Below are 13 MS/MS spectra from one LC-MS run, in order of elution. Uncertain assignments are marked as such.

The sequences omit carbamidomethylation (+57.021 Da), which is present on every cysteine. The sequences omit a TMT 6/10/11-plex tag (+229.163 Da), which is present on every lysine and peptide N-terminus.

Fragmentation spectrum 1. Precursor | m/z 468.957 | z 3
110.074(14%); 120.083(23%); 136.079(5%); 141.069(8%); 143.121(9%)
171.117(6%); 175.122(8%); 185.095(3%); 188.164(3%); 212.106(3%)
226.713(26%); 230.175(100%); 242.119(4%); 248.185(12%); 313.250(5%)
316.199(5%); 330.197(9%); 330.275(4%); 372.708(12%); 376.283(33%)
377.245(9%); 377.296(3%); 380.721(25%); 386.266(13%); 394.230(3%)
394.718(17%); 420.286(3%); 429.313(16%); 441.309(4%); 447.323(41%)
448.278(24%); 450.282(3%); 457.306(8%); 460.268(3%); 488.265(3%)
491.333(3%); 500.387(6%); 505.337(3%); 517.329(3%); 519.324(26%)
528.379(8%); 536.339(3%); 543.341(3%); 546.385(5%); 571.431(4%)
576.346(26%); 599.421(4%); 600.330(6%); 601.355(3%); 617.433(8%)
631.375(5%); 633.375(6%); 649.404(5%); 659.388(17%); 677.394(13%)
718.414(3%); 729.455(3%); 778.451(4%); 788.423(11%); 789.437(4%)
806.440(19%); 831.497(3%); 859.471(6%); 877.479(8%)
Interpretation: no peptide assigned

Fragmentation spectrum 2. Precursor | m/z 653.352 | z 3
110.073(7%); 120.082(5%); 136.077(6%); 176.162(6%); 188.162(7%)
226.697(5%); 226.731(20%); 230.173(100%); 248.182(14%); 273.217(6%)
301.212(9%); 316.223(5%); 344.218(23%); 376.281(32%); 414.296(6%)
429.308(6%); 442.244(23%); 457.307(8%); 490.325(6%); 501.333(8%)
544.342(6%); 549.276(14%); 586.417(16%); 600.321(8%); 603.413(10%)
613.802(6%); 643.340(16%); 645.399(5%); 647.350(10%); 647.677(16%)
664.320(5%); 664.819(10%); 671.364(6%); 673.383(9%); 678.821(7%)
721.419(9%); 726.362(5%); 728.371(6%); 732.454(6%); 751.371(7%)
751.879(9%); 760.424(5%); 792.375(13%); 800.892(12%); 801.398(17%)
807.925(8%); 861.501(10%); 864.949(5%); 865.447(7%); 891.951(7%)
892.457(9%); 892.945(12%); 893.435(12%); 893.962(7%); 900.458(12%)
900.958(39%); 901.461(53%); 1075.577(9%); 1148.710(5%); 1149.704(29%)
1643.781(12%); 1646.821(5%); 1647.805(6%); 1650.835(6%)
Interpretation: NLSESLSDEELNK with a sodium ion in place of a proton (+21.982 Da); the site is not settled
ID confidence: strong, 90%
Fragment matches:
mz,ion
376.281,y1
490.325,y2
603.413,y3
732.454,y4
442.244,y5^2
643.340,y9^2
751.371,y11^2
807.925,y12^2
344.218,b1
457.307,b2
544.342,b3
673.383,b4
760.424,b5
1075.577,b8
865.447,y5-H2O
316.223,a1
429.308,a2
647.350,parent-H2O^3
647.677,parent-NH3^3
230.173,whole tag
751.879,y11^2 isotope

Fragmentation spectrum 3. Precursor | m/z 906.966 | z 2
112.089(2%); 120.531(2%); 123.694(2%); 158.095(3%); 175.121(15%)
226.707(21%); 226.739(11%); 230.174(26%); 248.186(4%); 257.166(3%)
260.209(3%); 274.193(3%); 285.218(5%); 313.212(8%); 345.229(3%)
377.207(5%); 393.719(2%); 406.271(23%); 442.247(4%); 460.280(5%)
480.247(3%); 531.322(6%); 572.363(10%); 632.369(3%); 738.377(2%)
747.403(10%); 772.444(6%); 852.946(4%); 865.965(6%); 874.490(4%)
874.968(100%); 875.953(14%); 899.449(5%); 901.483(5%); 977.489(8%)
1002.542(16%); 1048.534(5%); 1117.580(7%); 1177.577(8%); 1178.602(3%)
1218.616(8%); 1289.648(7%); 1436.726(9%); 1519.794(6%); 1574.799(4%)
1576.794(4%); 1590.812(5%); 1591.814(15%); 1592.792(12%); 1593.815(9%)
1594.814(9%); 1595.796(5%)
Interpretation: M(ox)FATDTEAELNAVR
ID confidence: very strong, 99%
Fragment matches:
mz,ion
175.121,y1
274.193,y2
345.229,y3
572.363,y5
772.444,y7
901.483,y8
1002.542,y9
1117.580,y10
1218.616,y11
1289.648,y12
1436.726,y13
377.207,b1
158.095,y1-NH3
257.166,y2-NH3
442.247,y4-NH3
460.280,b2-CH4SO
531.322,b3-CH4SO
632.369,b4-CH4SO
747.403,b5-CH4SO
977.489,b7-CH4SO
1048.534,b8-CH4SO
1177.577,b9-CH4SO
1574.799,b13-CH4SO
874.968,parent-CH4SO^2
112.089,R-NH3 immonium
230.174,whole tag

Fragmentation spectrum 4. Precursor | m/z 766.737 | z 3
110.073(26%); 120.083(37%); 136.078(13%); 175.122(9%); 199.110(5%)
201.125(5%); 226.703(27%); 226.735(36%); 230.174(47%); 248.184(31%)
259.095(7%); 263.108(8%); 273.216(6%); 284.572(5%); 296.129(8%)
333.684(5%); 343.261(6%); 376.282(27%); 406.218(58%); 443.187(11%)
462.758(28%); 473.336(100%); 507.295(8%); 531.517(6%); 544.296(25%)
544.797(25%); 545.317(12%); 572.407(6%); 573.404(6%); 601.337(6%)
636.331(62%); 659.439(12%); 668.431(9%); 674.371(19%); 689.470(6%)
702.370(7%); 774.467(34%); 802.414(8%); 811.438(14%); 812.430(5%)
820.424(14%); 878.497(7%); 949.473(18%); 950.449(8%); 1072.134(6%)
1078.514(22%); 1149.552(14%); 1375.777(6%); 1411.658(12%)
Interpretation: NYEPSEEAFDIN(deam)SVPK
ID confidence: strong, 85%
Also possible: other, very weak, 15%
Fragment matches:
mz,ion
376.282,y1
473.336,y2
572.407,y3
659.439,y4
774.467,y5
507.295,b2
636.331,b3
820.424,b5
949.473,b6
1078.514,b7
1149.552,b8
1411.658,b10
802.414,b5-H2O
259.095,int(EE)
263.108,int(FD)
443.187,int(EPSE)
120.083,F immonium
136.078,Y immonium
230.174,whole tag

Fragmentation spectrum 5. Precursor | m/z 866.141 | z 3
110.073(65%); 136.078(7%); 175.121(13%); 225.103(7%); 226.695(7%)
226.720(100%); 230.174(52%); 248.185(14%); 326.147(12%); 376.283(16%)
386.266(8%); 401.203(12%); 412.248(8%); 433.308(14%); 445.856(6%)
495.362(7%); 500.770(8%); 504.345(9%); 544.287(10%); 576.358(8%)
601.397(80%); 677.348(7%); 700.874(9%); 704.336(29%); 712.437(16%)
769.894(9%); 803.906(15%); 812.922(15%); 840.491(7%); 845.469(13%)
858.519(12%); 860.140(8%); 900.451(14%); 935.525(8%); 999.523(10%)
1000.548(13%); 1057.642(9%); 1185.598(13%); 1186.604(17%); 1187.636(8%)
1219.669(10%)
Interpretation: EANCPVVADITHSLQQPAGK picked at isotope +3
ID confidence: moderate, 75%
Also possible: EANCPVVADITHSLQ(deam)QPAGK picked at isotope +2, very weak, 15%
The 1 Da shift has two readings: isotope or deamidation.
Fragment matches under the best match:
mz,ion
376.283,y1
433.308,y2
504.345,y3
601.397,y4
1057.642,y8
704.336,b4
900.451,b6
999.523,b7
1185.598,b9
712.437,y5-NH3
840.491,y6-NH3
412.248,b2-H2O
803.906,b13-NH3^2
225.103,int(HS)
326.147,int(THS)
110.073,H immonium
230.174,whole tag
1186.604,b9 isotope

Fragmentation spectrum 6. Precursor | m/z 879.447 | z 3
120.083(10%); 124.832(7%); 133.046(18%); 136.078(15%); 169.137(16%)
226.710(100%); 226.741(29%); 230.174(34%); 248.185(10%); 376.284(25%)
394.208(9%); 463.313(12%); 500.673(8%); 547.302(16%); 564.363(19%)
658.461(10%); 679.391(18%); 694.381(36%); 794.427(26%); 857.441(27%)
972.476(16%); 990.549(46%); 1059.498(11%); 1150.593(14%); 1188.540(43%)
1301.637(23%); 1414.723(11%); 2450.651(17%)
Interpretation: STEFYN(deam)SELIACPVDDTSK picked at isotope +1
ID confidence: strong, 90%
Fragment matches:
mz,ion
376.284,y1
463.313,y2
564.363,y3
679.391,y4
794.427,y5
990.549,y7
1150.593,y8
547.302,b3
694.381,b4
857.441,b5
972.476,b6
1059.498,b7
1188.540,b8
1301.637,b9
1414.723,b10
120.083,F immonium
133.046,C(cam) immonium
136.078,Y immonium
230.174,whole tag

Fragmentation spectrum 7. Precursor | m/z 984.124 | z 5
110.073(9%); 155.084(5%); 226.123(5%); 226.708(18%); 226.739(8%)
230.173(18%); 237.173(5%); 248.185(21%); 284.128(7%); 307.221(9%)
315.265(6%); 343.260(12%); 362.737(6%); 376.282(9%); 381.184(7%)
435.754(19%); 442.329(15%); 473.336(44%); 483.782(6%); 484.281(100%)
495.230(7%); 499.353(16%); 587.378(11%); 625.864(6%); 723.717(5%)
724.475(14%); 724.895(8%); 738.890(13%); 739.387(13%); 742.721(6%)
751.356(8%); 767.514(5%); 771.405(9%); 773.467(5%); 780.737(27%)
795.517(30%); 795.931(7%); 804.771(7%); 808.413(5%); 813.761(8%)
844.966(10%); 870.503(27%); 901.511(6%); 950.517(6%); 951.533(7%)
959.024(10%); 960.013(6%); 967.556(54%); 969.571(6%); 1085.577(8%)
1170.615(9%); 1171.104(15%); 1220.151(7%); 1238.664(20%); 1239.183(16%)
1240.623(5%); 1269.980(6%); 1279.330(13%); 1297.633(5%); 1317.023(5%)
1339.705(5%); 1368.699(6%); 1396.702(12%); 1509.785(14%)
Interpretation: VVGPKAPGETCHIVIDHDGN(deam)LPYWEGQSYGVIPPGENPK picked at isotope +1
ID confidence: very weak, 30%
Also possible: VVGPKAPGETCHIVIDHDGNLPYWEGQSYGVIPPGENPK picked at isotope +2, very weak, 20%; VVGPKAPGETCHIVIDHDGNLPYWEGQ(deam)SYGVIPPGENPK picked at isotope +1, very weak, 10%; other, weak, 40%
The 1 Da shift has two readings: isotope or deamidation.
Fragment matches under the best match:
mz,ion
376.282,y1
473.336,y2
237.173,y2^2
587.378,y3
870.503,y6
435.754,y6^2
967.556,y7
484.281,y7^2
1279.330,b31^3
1317.023,b32^3
226.123,int(APG)
284.128,int(PGE)
381.184,int(PPGE)
495.230,int(PPGEN)
110.073,H immonium
230.173,whole tag

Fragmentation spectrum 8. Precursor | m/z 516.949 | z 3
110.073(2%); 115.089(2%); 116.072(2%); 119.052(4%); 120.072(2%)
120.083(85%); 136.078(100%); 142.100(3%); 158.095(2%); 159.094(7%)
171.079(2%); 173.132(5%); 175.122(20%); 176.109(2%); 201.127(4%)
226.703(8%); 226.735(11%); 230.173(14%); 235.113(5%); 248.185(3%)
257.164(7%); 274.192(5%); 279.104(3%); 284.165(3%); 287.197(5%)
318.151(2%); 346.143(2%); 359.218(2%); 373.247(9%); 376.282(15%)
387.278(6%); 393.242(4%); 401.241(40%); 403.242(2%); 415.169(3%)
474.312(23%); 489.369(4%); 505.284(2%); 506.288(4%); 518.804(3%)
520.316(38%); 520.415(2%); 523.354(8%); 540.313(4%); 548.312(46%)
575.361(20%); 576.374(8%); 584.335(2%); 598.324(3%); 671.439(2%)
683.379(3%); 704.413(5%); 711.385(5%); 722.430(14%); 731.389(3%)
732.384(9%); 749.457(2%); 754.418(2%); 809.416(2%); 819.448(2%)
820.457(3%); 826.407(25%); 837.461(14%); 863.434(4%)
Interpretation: GNFYDFTSLVR picked at isotope +1
ID confidence: very strong, 99%
Fragment matches:
mz,ion
175.122,y1
274.192,y2
387.278,y3
474.312,y4
575.361,y5
722.430,y6
837.461,y7
287.197,b1
401.241,b2
548.312,b3
711.385,b4
826.407,b5
158.095,y1-NH3
257.164,y2-NH3
819.448,y7-H2O
373.247,a2
520.316,a3
683.379,a4
173.132,int(SL-CO)
201.127,int(SL)
279.104,int(YD)
120.083,F immonium
136.078,Y immonium
230.173,whole tag
576.374,y5 isotope
820.457,y7-H2O isotope

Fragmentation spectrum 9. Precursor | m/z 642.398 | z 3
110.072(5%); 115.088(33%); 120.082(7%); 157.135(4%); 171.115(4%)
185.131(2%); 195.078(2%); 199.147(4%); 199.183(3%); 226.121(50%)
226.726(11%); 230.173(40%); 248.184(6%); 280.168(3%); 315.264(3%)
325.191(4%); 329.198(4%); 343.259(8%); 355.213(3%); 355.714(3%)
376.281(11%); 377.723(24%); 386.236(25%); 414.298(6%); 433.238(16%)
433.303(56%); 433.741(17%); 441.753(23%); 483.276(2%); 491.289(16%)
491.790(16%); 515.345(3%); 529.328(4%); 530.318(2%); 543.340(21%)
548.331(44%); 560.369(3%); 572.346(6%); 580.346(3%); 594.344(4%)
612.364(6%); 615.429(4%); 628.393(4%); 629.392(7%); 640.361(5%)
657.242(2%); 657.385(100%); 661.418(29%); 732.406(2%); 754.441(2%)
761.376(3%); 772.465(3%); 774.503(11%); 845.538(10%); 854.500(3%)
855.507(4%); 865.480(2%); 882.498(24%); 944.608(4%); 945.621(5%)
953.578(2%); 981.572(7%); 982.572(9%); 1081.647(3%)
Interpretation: IAENPQVVALLDGK
ID confidence: very strong, 99%
Fragment matches:
mz,ion
376.281,y1
433.303,y2
548.331,y3
661.418,y4
774.503,y5
845.538,y6
944.608,y7
343.259,b1
414.298,b2
543.340,b3
657.385,b4
754.441,b5
882.498,b6
981.572,b7
530.318,y3-H2O
640.361,b4-NH3
865.480,b6-NH3
315.264,a1
515.345,a3
629.392,a4
854.500,a6
953.578,a7
157.135,int(AL-CO)
171.115,int(VA)
185.131,int(AL)
199.147,int(VV)
226.121,int(PQ)
325.191,int(PQV)
230.173,whole tag

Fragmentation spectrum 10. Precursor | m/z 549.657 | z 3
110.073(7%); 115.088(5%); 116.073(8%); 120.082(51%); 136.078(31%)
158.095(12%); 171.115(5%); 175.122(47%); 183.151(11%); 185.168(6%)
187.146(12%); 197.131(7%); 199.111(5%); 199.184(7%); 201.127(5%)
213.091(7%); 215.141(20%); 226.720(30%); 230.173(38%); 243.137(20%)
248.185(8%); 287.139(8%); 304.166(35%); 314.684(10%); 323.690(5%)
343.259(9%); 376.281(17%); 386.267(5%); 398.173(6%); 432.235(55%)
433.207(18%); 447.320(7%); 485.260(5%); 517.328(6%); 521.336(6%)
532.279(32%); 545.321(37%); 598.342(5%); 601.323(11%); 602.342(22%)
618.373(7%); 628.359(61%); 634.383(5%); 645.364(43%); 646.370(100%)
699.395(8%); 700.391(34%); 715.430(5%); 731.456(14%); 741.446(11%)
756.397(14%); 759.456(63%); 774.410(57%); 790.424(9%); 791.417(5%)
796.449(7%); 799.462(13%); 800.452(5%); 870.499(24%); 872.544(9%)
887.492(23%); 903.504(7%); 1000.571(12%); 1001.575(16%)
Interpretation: SDITLIELVEER picked at isotope +1
ID confidence: very strong, 99%
Fragment matches:
mz,ion
175.122,y1
304.166,y2
433.207,y3
532.279,y4
645.364,y5
774.410,y6
887.492,y7
432.235,b2
545.321,b3
646.370,b4
759.456,b5
872.544,b6
158.095,y1-NH3
287.139,y2-NH3
756.397,y6-H2O
628.359,b4-H2O
741.446,b5-H2O
517.328,a3
618.373,a4
731.456,a5
187.146,int(IT-CO)
197.131,int(IT-H2O)
215.141,int(IT)
243.137,int(IE)
230.173,whole tag

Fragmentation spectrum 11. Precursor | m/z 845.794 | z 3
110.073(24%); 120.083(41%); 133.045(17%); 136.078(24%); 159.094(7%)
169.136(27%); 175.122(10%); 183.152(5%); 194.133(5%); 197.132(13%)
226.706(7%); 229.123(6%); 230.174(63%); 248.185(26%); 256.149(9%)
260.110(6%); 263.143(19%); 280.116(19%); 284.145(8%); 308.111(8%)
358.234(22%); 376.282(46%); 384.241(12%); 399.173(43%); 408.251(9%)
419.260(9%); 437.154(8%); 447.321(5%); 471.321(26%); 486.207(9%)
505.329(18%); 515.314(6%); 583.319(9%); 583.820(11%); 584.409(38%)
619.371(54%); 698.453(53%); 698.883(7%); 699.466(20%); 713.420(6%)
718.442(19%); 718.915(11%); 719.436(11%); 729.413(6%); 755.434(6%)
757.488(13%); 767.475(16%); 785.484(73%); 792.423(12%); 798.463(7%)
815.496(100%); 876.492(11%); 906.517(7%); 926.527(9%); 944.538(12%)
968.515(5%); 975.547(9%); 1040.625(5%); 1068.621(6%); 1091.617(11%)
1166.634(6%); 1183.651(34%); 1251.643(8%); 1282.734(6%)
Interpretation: QLLNSPWDVCFEPVNEK picked at isotope +2
ID confidence: very strong, 99%
Fragment matches:
mz,ion
376.282,y1
505.329,y2
619.371,y3
718.442,y4
815.496,y5
408.251,y5^2
944.538,y6
1091.617,y7
1251.643,y8
358.234,b1
471.321,b2
584.409,b3
698.453,b4
785.484,b5
1068.621,b7
1183.651,b8
798.463,y5-NH3
926.527,y6-H2O
767.475,b5-H2O
1166.634,b8-NH3
757.488,a5
1040.625,a7
169.136,int(PV-CO)
197.132,int(PV)
256.149,int(PW-CO)
260.110,int(VC)
280.116,int(CF-CO)
284.145,int(PW)
308.111,int(CF)
399.173,int(PWD)
437.154,int(CFE)
486.207,int(SPWD)
120.083,F immonium
133.045,C(cam) immonium
159.094,W immonium
230.174,whole tag
699.466,b4 isotope
719.436,y4 isotope

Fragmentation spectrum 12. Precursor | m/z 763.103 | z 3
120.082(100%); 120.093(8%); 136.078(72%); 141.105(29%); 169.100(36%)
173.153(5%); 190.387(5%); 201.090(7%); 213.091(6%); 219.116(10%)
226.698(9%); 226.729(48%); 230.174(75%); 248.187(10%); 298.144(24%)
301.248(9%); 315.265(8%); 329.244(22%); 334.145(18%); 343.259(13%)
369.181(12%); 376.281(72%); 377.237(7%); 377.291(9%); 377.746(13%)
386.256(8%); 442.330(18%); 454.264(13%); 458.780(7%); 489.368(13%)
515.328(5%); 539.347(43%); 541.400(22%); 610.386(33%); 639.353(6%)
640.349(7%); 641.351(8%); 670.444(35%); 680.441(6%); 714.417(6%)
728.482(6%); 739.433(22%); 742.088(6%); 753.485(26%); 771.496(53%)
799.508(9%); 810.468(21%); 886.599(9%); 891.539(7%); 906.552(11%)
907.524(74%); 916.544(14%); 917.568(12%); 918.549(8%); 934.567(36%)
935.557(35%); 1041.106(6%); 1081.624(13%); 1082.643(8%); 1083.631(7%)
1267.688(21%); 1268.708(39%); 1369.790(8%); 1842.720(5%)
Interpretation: VLVETYFADIPAEAYK
ID confidence: very strong, 99%
Fragment matches:
mz,ion
376.281,y1
539.347,y2
610.386,y3
739.433,y4
810.468,y5
907.524,y6
454.264,y6^2
329.244,b1
442.330,b2
541.400,b3
670.444,b4
771.496,b5
934.567,b6
1081.624,b7
1267.688,b9
753.485,b5-H2O
916.544,b6-H2O
301.248,a1
906.552,a6
141.105,int(PA-CO)
169.100,int(PA)
201.090,int(AE)
219.116,int(FA)
298.144,int(PAE)
334.145,int(FAD)
369.181,int(PAEA)
120.082,F immonium
136.078,Y immonium
230.174,whole tag
935.557,b6 isotope
1082.643,b7 isotope
1083.631,b7 2nd isotope

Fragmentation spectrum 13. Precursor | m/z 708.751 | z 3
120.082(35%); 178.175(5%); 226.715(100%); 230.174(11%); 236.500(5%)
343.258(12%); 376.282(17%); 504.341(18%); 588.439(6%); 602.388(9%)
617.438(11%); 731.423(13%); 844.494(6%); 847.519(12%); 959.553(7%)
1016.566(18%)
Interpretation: ITASELDGFLTELQK picked at isotope +1
ID confidence: very strong, 99%
Fragment matches:
mz,ion
376.282,y1
504.341,y2
617.438,y3
847.519,y5
343.258,b1
602.388,b4
731.423,b5
844.494,b6
959.553,b7
1016.566,b8
120.082,F immonium
230.174,whole tag

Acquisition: The sample under study is from Arabidopsis thaliana. Experimental condition: material: whole seedlings. Digestion: trypsin. Setup: Q Exactive, HCD.